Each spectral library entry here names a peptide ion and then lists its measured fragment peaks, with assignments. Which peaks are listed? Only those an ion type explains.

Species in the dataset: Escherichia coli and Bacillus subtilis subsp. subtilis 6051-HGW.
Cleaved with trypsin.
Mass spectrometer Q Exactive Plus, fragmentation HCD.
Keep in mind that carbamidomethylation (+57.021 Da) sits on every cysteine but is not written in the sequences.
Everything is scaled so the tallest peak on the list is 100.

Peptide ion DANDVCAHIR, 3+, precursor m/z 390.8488
[159.076,100] [a2]
[656.329,63] [y5]
[496.299,35] [y4]
[328.668,30] [y5++]
[88.040,26] [a1]
[230.077,23] [int ND]
[425.262,23] [y3]
[175.119,18] [y1]
[187.071,17] [b2]
[755.401,16] [y6]
[87.056,15] [Imm-N]
[288.203,14] [y2]
[378.203,12] [y6++]
[320.155,12] [y5-NH3++]
[435.715,11] [y7++]
[133.043,10] [Imm-C(cam)]
[110.072,8] [Imm-H]
[484.223,8] [y8-NH3++]
[202.082,7] [int ND-CO]
[213.135,6] [y3++]
[639.309,3] [y5-NH3]
Confidence: 0.99

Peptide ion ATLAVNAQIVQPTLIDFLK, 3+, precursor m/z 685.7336
[946.560,100] [y8]
[268.165,27] [b3-H2O]
[1057.594,26] [y9-NH3]
[522.291,21] [y4]
[314.146,18] [int NAQ]
[357.213,18] [b4]
[1173.689,15] [y10]
[473.783,15] [y8++]
[635.378,15] [y5]
[769.420,15] [b8]
[748.464,13] [y6]
[228.134,12] [int VQ]
[882.504,12] [b9]
[456.284,12] [b5]
[407.265,12] [y3]
[1074.615,11] [y9]
[849.508,11] [y7]
[540.304,11] [int PTLID]
[865.486,10] [b9-NH3]
[752.400,10] [b8-NH3]
[1056.606,9] [y9-H2O]
[687.369,9] [int PTLIDF]
[286.177,9] [b3]
[173.092,8] [b2]
[294.181,8] [int PTL-H2O]
[751.407,8] [b8-H2O]
[285.156,8] [int AVN]
[528.806,8] [y9-H2O++]
[145.097,8] [a2]
[427.229,7] [int NAQI]
[171.113,7] [int AV]
[641.366,7] [b7]
[928.546,7] [y8-H2O]
[864.494,7] [b9-H2O]
[312.193,7] [int PTL]
[570.324,6] [b6]
[1286.775,6] [y11]
Confidence: 0.99